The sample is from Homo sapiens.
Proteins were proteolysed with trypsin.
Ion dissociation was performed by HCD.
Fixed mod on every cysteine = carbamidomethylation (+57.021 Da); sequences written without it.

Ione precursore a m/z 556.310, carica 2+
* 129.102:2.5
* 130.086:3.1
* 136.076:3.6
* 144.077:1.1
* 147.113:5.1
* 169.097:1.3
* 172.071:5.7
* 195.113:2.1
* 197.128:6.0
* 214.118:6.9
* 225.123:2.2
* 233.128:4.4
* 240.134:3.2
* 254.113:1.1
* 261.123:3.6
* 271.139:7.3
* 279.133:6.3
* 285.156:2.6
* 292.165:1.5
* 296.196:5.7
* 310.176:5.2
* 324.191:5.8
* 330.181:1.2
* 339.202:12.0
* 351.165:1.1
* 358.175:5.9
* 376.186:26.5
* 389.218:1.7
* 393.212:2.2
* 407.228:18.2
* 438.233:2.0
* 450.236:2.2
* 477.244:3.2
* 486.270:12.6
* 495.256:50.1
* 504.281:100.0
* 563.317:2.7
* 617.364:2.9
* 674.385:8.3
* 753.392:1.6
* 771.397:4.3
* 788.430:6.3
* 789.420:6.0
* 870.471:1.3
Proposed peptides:
1. (-17.03)-QLVNGLPPYK, 99%
Chemical formula: C53H82N12O14; Bond coverage: 8 of 9; Protein: Peroxisome proliferator-activated receptor delta (PPARD, Q03181); Protein's organism: Homo sapiens; Precursor neutral mass: 1110.605 Da; Order not fixed by the main ion series: Q1-L2
Ion assignments:
129.102 y1-H2O
130.086 y1-NH3
136.076 Y immonium
144.077 NG-CO internal
147.113 y1
172.071 NG internal
195.113 PP internal
197.128 a2
214.118 VN internal
225.123 b2
233.128 PY-CO internal
261.123 PY internal
271.139 VNG internal
285.156 NGL internal
292.165 y2-H2O
296.196 a3
310.176 y2
324.191 b3
358.175 PPY internal
389.218 y3-H2O
407.228 y3
438.233 b4
477.244 b5-H2O
486.270 y4-H2O
495.256 b5
504.281 y4
617.364 y5
674.385 y6
771.397 y7-NH3
788.430 y7
870.471 y8-NH3